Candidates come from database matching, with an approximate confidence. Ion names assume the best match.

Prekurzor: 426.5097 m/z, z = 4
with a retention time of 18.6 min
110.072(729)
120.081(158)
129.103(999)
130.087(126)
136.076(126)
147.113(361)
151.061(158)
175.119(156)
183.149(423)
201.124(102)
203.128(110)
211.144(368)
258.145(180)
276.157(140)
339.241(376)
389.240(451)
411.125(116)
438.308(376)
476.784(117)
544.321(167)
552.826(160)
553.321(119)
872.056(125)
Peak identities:
147.113: y1 +K
276.157: y2 +E
389.240: y3 +L
339.241: b3 +KPI
438.308: b4 +V
552.826: b10 2+
129.103: y1-H2O
130.087: y1-NH3
258.145: y2-H2O
211.144: b4-NH3 2+
Proposed sequence: KPIVPQKEPSPLLEK [fairly high, 90%]
Mods: none | Chemical formula: C79H135N19O22 | Intensity explained: 58% | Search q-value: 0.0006 | Organism: Homo sapiens | Neutral mass: 1702.010 Da | Residues the ladder does not order: K1-I3, P5-S10, P11-L12

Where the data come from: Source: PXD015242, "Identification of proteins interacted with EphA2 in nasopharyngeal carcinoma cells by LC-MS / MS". Organism: Homo sapiens. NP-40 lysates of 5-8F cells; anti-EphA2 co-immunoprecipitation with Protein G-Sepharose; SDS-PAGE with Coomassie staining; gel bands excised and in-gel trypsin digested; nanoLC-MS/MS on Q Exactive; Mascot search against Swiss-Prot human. Sample details: strain: 5-8F nasopharyngeal carcinoma cell line; material: cell lysate; health: nasopharyngeal carcinoma; extract: anti-EphA2 co-immunoprecipitate, SDS-PAGE in-gel tryptic digest. Enzyme: trypsin. Run on Q Exactive, fragmented with HCD.